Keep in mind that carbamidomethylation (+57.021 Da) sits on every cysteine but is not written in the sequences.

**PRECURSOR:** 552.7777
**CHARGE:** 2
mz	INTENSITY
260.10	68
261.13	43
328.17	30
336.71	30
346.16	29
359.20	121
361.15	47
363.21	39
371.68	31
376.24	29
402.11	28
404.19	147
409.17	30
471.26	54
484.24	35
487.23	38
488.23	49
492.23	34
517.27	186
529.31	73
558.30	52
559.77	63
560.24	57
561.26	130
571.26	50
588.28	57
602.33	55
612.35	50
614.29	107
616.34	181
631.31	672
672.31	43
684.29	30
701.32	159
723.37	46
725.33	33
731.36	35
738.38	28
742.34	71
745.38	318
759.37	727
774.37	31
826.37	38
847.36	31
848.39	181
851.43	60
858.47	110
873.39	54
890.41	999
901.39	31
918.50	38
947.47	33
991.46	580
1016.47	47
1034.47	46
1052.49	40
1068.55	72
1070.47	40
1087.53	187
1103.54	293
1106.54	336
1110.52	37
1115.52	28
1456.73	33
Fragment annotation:
328.17 b(3)-H2O
361.15 int. TMQ
404.19 y(3)
487.23 y(8)-H2O 2+
517.27 y(4)
588.28 b(5)
614.29 y(5)-NH3
631.31 y(5)
742.34 y(6)-NH3
759.37 y(6)
873.39 y(7)-NH3
890.41 y(7)
991.46 y(8)
Ranked matches: {"ITMQNLNDR": "65%", "LTMQNLNDR": "30%"}
Neutral mass: 1103.541 Da

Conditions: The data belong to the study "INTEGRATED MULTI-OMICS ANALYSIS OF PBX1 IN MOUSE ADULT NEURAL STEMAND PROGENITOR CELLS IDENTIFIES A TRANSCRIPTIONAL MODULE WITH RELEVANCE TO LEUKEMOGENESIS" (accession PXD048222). The sample was taken from Mus musculus. Proteolysis was carried out with trypsin. Which instrument? timsTOF Pro 2. Fragment peaks have been charge-reduced to 1+ wherever their charge could be determined.